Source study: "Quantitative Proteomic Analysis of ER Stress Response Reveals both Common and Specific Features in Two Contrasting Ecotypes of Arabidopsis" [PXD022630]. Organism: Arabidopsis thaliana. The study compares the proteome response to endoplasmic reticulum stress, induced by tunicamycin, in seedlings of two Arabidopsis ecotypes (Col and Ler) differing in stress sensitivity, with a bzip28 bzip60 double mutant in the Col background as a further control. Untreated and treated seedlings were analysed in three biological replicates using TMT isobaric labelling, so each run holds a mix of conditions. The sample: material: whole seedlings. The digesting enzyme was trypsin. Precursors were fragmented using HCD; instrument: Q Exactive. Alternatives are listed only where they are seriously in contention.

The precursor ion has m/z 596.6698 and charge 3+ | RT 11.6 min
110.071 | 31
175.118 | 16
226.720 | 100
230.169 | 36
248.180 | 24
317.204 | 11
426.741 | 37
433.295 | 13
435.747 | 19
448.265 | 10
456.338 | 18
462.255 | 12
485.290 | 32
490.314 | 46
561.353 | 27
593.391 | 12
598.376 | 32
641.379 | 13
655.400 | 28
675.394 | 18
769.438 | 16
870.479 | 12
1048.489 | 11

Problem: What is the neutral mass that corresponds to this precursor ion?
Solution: Subtract 1.00728 from the m/z and multiply the result by 3: 1786.988 Da.

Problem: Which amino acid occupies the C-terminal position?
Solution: Lysine, K.

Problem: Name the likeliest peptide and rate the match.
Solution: [TMT6plex]-SPAIGNTAATNAGGK[TMT6plex] (firm)

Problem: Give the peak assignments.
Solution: 230.17 is intact tag, 317.20 is b1, 433.30 is y2, 485.29 is b3, 490.31 is y3, 561.35 is y4, 598.38 is b4, 655.40 is b5, 675.39 is y5, 769.44 is b6, 870.48 is b7

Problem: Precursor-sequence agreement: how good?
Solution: Taking 596.6720 as the calculated m/z, the error equals -3.8 ppm.

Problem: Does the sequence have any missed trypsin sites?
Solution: Zero.